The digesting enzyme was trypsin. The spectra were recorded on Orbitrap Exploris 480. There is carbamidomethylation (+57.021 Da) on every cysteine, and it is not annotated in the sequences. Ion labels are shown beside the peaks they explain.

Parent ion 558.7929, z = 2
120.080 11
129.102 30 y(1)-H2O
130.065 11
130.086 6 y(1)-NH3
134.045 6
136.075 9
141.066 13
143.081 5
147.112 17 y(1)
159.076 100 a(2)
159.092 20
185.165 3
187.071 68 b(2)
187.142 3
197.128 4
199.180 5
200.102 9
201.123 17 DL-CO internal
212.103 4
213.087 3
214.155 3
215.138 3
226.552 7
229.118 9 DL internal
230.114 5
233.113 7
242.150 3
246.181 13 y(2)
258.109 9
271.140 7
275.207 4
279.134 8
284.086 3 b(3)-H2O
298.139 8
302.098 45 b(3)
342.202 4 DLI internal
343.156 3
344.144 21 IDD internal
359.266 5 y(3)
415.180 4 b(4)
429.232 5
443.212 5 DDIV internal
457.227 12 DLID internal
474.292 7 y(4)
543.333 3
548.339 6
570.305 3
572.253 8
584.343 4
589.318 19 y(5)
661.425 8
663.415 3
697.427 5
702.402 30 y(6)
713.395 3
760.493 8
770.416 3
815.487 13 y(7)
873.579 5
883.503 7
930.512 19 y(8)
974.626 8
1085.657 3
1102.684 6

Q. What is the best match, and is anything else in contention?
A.
1. DADLIDDIVK, 0.99

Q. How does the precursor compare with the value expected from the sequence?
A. Compared with the calculated m/z (558.7928), the error amounts to +0.2 ppm.

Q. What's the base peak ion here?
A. Peak m/z 159.076 -> a(2): the first 2 residues (DA), charge 1+, minus CO.

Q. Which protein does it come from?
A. Beta sliding clamp (Ferpe_1608, H9UDS4), residues 72 to 81.